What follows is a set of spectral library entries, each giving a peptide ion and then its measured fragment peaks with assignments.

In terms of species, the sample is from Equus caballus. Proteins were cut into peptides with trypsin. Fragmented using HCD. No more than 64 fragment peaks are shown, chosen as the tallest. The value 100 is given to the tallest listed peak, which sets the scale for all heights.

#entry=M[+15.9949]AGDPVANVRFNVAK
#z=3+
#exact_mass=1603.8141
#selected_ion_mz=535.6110
         m/z       I(rel)   Annotation
     141.102           20
     143.117           19
     145.060           19
     147.113           73           y1
     155.081           44     b2-CH4SO
     157.133           16
     158.092           21
     159.091           14
     169.133          100
     171.112           17
     173.128           91
     175.119          100
     183.112           15
     183.149           17
     185.092           19
     186.123           19
     187.144           59
     191.085           87           a2
     197.128           42
     199.107           16
     199.181           28
     200.139           14       y2-H2O
     201.123           31       y2-NH3
     212.102           18     b3-CH4SO
     213.087           21
     215.139           29
     218.150           38           y2
     219.079           31           b2
     226.118           16
     236.066           25
     240.134           12
     244.166           12
     249.160           24
     254.077           43
     255.145           22
     272.171           18
     299.061           37
     327.129           20     b4-CH4SO
     351.131           16
     449.747           22
     496.262           17
     500.786           18
     517.277           24
     559.323            8        y10++
     599.366           30
     600.374           33
     607.853           37        y11++
     611.287            8
     637.333           22
     702.366           27
     702.849           30
     773.448           23
     801.431           38
     872.478           25
     890.481           21
     893.447           14
     898.487           37
     922.505           18
     947.541           24           y8
     969.562           33
    1001.555           14       y9-NH3
    1018.576           80           y9
    1040.604           16
    1068.590           18
P(correct): 99%

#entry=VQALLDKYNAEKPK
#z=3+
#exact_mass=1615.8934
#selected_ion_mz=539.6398
         m/z       I(rel)   Annotation
     143.081           13
     143.118           12
     147.113           25           y1
     155.082           12
     157.134           54
     159.092           22
     161.092           18
     169.134           11
     173.129           76
     175.119           70
     183.149           32
     185.129           34
     187.145          100
     189.087           13
     194.081           14
     199.181           16
     201.124           16
     211.108           40       b2-NH3
     215.139           55
     223.108           14
     226.119           27
     226.155           35       y2-H2O
     228.135           64           b2
     229.119           13
     240.135           22
     244.130           16
     244.166           97           y2
     288.204           14
     299.171           14           b3
     303.213           26
     330.184           20
     372.261           21           y3
     414.247           57
     481.232           13
     489.275           14         y8++
     545.248           15
     545.751           31
     546.785           13         y9++
     587.362           11
     588.351           14
     602.762           11
     603.254           39
     603.336           13        y10++
     629.375           20
     659.796           32
     660.306           13
     686.387           34           y6
     695.394           28        y12++
     700.423           15
     708.333           46
     734.384           11
     750.427           28
     750.910           12    y13-NH3++
     751.409           34
     753.337           13
     847.479           14
     849.447           39           y7
     863.516           17
     864.500           26
     904.457           11
     976.523           12
     977.545           17           y8
    1092.570           19           y9
    1205.652           12          y10
P(correct): 99%

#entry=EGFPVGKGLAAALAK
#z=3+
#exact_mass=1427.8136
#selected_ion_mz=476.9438
         m/z       I(rel)   Annotation
     147.113           66           y1
     157.133           14
     158.092           16
     159.113           15
     169.061           15       b2-H2O
     169.133          100
     172.115           24
     175.119           85
     186.124           29
     197.128           21
     201.123           64       y2-NH3
     210.443           14
     217.136           77
     218.150           53           y2
     233.127           19
     239.114           23
     292.130           23
     327.201           19    int(LAAA)
     331.237           16           y3
     384.224           23
     402.273           17           y4
     444.282           52
     473.306           22           y5
     544.350           26           y6
     548.350           16        y12++
     714.460           23           y8
     782.509           26
     899.556           51          y10
P(correct): 99%

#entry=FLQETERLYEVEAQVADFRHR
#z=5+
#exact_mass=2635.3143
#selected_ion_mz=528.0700
         m/z       I(rel)   Annotation
     155.081            3
     169.133            4
     175.119           27           y1
     182.129            3
     183.077            5
     183.112            8
     185.165           38
     200.103            7
     200.139            4
     201.123            3
     213.159           17
     217.137            8
     233.165           22           a2
     245.131            3
     255.145            7
     261.159            7           b2
     272.171            6
     308.177           40         y4++
     311.135            4
     312.178            6           y2
     385.256            3
     389.216            3           b3
     401.208           12         y6++
     448.295           45
     450.743           23         y7++
     452.730            4         b7++
     495.274            4
     505.819            9
     506.249            9
     506.758            5
     514.773           13         y8++
     516.240            4    int(ETER)
     522.301            4
     532.772            5
     550.291           25         y9++
     563.321           11
     576.804            3
     586.322            3
     598.320            5       y4-NH3
     605.807            7    y10-H2O++
     606.307            8 y10-H2O++ 13C
     611.427            4
     614.808           10        y10++
     619.864           31
     621.842            3
     622.347            4
     627.271            3
     678.386            5
     685.384          100
     713.343            4       y5-NH3
     741.926           25
     757.379            3
     784.385            6       y6-NH3
     792.390            6
     903.420            3
     904.445            6           b7
     921.433            8
    1017.533            6           b8
    1032.467            5
    1049.489            9
    1098.593            4
    1108.615            3
    1180.595            4           b9
    1309.640           10          b10
P(correct): 99%